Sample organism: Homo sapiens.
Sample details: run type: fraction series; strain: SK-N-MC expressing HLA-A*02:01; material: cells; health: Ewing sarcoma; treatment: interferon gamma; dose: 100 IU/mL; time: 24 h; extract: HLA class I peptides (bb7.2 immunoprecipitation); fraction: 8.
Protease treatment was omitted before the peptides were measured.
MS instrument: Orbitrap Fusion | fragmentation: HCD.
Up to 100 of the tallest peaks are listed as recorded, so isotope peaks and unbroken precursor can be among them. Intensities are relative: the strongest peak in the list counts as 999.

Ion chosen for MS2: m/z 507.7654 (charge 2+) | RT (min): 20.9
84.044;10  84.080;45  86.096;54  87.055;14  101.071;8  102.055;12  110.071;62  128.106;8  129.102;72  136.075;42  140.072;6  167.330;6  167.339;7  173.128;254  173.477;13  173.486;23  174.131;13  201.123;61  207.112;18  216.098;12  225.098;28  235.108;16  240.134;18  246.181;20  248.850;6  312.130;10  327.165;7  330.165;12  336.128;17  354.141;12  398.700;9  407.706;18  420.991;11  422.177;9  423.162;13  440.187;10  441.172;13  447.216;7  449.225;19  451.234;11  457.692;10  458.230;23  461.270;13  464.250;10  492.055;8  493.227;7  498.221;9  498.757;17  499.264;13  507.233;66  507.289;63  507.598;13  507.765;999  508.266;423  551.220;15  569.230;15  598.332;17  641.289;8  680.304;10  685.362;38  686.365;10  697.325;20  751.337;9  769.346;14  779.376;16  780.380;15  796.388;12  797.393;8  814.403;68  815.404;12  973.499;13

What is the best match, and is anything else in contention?
- SLESHSQKV | confident, 99%

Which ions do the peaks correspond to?
imm. E-H2O (84.04), imm. K-NH3 (84.08), imm. L/I (86.10), imm. Q (101.07), imm. E (102.06), imm. H (110.07), a2+ (173.13), a2+ 13C (174.13), b2+ (201.12), internal SQ (216.10), internal SH (225.10), y2+ (246.18), internal SHS (312.13), b3+ (330.17), internal ESH-H2O (336.13), internal ESH (354.14), y7-H2O++ (398.70), y7++ (407.71), internal SHSQ (440.19), internal ESHS (441.17), b8++ (449.23), y4+ (461.27), y8++ (464.25), prec-H2O++ (498.76), prec++ (507.77), prec++ 13C (508.27), y5+ (598.33), b6+ (641.29), y6+ (685.36), y6+ 13C (686.37), b7-H2O+ (751.34), b7+ (769.35), y7-H2O+ (796.39), y7-H2O+ 13C (797.39), y7+ (814.40), y7+ 13C (815.40)

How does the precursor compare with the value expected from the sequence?
We calculate m/z 507.7644, so the error is +2.0 ppm.